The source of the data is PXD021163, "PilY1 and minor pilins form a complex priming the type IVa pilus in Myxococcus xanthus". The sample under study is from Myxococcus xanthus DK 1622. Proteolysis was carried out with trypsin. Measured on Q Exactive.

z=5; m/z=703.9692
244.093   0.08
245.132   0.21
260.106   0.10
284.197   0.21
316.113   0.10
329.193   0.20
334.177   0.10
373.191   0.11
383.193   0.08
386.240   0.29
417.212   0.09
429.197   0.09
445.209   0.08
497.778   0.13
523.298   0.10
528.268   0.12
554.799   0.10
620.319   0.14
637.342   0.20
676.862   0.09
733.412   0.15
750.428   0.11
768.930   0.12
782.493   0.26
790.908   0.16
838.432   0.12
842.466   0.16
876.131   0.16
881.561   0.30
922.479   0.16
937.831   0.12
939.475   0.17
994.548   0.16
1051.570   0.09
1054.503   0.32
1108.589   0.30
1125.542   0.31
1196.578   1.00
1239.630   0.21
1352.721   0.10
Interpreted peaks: 386.240 is y(4), 523.298 is y(5) +H, 637.342 is y(6) +N, 750.428 is y(7) +I, 994.548 is y(9) +PF, 497.778 is y(9)^2+, 1051.570 is y(10) +G, 1108.589 is y(11) +G, 554.799 is y(11)^2+, 1239.630 is y(12) +M, 620.319 is y(12)^2+, 1352.721 is y(13) +L, 676.862 is y(13)^2+, 245.132 is b(2) +LM, 373.191 is b(3) +Q, 838.432 is b(16)-18^2+, 334.177 is int(SFV)
Rank 1: LMQSFVANPDVHVAALKNPMLMGGPFINHPAAK (90%)
Modifications: none; Precursor error: +1.6 ppm; Matched intensity: 36%; Protein match: Antibiotic biosynthesis protein (MXAN_3488, Q1D6P0); Location: 44-76; Taxon: Myxococcus xanthus; Measured neutral mass: 3514.810 Da; Order taken from the database: L1-M2, S4-M20, P25-F26, P30-K33
Looks chimeric with: LVAADTMNFWIK [z=2] - 284.197 is b(3), 939.475 is y(7), 1054.503 is y(8), 1125.542 is y(9), 1196.578 is y(10)